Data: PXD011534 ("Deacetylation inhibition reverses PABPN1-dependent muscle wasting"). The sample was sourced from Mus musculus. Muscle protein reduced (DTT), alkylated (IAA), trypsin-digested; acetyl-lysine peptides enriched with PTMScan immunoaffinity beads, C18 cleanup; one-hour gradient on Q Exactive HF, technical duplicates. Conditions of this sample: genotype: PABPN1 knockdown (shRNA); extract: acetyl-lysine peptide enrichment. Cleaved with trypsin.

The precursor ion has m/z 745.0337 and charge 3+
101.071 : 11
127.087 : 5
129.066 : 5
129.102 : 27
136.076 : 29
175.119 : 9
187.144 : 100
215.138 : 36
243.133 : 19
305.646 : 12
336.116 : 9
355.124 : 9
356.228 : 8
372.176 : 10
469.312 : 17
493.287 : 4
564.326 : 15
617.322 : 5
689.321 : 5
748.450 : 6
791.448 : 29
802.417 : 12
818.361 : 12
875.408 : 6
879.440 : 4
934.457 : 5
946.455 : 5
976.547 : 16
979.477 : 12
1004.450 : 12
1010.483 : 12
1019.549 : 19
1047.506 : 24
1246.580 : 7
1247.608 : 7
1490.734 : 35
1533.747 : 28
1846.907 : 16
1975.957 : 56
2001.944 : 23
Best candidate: no peptide assigned
Neutral mass: 2232.079 Da